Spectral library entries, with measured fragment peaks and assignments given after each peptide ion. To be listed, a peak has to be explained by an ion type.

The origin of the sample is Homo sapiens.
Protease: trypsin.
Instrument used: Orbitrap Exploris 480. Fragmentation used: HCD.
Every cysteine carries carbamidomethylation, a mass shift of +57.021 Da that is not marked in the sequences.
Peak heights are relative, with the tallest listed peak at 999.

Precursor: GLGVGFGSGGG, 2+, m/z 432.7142
115.050 <378> <y2-H2O>;
120.080 <288> <immonium F>;
129.102 <362> <int. GV-CO>;
133.060 <638> <y2>;
143.117 <999> <a2>;
145.061 <175> <int. GS>;
157.097 <75> <int. GV>;
171.112 <412> <b2>;
177.101 <121> <int. GF-CO>;
184.071 <178> <int. GSG-H2O>;
190.082 <412> <y3>;
202.082 <87> <int. GSG>;
205.097 <163> <int. GF>;
214.119 <58> <int. GVG>;
228.134 <445> <b3>;
259.103 <185> <y4-H2O>;
262.117 <93> <int. GFG>;
277.113 <136> <y4>;
316.125 <290> <y5-H2O>;
334.135 <208> <y5>;
513.279 <65> <b6-H2O>
Chance of being right: 99%

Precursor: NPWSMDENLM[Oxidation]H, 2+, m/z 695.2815
110.071 <340> <immonium H>;
156.077 <828> <y1>;
159.092 <999> <immonium W>;
184.108 <275> <a2>;
212.103 <227> <b2>;
239.114 <194> <y2-CH4SO>;
256.143 <195> <int. PW-CO>;
284.139 <138> <int. PW>;
285.104 <137> <y2-H2O>;
303.112 <448> <y2>;
371.170 <138> <int. PWS>;
381.158 <267> <b3-NH3>;
398.185 <250> <b3>;
710.309 <148> <y6-CH4SO>;
774.309 <220> <y6>;
841.350 <145> <y7-CH4SO>;
905.352 <245> <y7>;
928.379 <489> <y8-CH4SO>;
992.380 <544> <y8>;
1114.457 <136> <y9-CH4SO>
Chance of being right: 99%

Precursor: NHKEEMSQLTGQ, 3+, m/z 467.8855
110.071 <144> <immonium H>;
129.066 <75> <y1-H2O>;
130.050 <999> <y1-NH3>;
147.076 <693> <y1>;
159.076 <125> <int. TG>;
187.072 <709> <y2-NH3>;
204.098 <530> <y2>;
216.098 <154> <int. SQ>;
235.083 <135> <b2-NH3>;
252.109 <340> <b2>;
385.170 <58> <b6^2+>;
428.685 <89> <b7^2+>;
483.710 <67> <b8-H2O^2+>;
484.203 <125> <b8-NH3^2+>;
492.712 <203> <b8^2+>;
638.291 <82> <b5>;
769.333 <87> <b6>;
984.424 <110> <b8>
Chance of being right: 99%